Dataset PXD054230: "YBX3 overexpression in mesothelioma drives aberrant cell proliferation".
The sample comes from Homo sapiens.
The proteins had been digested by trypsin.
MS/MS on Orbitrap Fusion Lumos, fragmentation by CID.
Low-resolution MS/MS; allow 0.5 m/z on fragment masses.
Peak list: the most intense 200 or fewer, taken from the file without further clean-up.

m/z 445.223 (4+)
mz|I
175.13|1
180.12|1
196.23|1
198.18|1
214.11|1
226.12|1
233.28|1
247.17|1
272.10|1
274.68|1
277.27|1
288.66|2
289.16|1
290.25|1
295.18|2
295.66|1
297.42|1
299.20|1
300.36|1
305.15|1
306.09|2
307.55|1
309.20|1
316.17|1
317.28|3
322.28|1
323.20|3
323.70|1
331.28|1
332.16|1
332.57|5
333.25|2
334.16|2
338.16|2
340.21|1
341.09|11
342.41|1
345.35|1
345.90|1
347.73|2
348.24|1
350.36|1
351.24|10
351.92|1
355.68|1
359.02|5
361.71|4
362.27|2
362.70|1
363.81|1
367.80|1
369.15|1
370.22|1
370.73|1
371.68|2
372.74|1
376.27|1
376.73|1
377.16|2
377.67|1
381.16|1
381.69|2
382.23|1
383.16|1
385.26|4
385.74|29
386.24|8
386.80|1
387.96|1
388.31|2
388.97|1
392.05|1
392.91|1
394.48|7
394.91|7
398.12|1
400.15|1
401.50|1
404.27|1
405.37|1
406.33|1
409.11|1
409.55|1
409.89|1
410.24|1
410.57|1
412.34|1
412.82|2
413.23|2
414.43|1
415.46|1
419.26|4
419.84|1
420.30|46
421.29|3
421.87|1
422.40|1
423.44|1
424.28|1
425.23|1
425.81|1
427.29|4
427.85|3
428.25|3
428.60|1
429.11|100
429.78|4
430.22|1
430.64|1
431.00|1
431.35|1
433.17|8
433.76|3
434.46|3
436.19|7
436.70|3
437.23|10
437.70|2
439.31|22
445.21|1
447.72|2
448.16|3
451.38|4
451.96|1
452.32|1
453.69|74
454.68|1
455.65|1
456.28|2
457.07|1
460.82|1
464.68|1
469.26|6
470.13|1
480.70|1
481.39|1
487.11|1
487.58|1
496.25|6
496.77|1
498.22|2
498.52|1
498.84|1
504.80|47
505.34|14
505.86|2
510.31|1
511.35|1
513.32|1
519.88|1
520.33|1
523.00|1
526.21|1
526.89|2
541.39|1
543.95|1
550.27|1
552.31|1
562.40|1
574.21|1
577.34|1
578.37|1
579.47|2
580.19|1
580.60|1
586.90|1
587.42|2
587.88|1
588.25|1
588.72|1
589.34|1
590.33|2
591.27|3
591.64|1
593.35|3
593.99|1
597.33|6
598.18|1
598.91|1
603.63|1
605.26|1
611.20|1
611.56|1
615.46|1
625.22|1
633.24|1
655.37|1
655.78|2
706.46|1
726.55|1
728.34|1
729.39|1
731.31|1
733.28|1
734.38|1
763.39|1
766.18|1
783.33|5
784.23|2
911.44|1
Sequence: [+304.2071]-DGRHPQGEQMYR
Conf.: 0.99
Modified residues: a TMTpro tag on the N-terminus; Elemental formula: C68[13C]7H117N23[15N]2O23S; Share of listed intensity explained: 36%; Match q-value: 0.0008; Protein: Plectin (PLEC, Q15149); Residues: 598-609; Organism: Homo sapiens; Neutral mass: 1776.863 Da; Order not fixed by the main ion series: G2-H4, G7-E8, Y11-R12
Peak assignments: y11(3+) (453.69), y8(2+) (504.80), b1 (420.30), b4(2+) (385.74), b9(3+) (437.23), y4 (597.33), y3 (469.26), y6 (783.33), b1+i (421.29), y2 (338.16), y7(2+) (456.28), y6+i (784.23), y4+i (598.18), y3+i (470.13)